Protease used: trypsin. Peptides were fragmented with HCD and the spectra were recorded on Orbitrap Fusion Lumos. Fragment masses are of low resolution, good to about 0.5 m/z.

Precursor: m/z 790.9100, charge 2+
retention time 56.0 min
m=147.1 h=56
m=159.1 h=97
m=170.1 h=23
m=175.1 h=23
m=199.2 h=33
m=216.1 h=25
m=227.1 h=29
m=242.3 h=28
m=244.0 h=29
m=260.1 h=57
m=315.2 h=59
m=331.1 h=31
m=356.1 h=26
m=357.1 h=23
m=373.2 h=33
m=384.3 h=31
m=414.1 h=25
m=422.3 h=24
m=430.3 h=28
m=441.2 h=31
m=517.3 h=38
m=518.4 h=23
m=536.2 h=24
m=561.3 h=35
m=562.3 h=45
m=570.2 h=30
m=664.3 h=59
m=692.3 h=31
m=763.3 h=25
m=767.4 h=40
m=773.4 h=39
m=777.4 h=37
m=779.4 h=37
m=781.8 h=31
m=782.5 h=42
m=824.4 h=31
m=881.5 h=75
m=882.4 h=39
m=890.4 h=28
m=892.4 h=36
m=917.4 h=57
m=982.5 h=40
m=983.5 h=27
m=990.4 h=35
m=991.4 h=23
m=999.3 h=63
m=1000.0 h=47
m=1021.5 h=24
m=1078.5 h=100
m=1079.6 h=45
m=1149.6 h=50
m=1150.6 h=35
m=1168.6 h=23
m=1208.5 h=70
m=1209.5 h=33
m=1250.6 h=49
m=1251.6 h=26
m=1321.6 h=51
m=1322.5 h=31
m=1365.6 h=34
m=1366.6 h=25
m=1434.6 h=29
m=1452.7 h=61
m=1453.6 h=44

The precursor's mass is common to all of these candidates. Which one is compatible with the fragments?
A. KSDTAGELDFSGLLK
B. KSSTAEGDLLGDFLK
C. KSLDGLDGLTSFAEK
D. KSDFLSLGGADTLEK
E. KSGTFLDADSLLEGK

Chosen: A (KSDTAGELDFSGLLK). How many b and y ions match? 20 for A, 9 for B, 6 for C, 8 for D and 5 for E.

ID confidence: high, 99%
Ion assignments:
1078.5,y10
1208.5,b12
1452.7,y14
664.3,y6
917.4,b9
260.1,y2
147.1,y1
1321.6,b13
1149.6,y11
1250.6,y12
1079.6,y10 iso1
1453.6,y14 iso1
517.3,y5
779.4,y7
892.4,y8
1150.6,y11 iso1
1365.6,y13
373.2,y3
1209.5,b12 iso1
331.1,b3
1322.5,b13 iso1
781.8,parent-18^2+
1434.6,b14
430.3,y4
242.3,y2-18
356.1,y3-17
1251.6,y12 iso1
1366.6,y13 iso1
414.1,b4-18
216.1,b2
1021.5,y9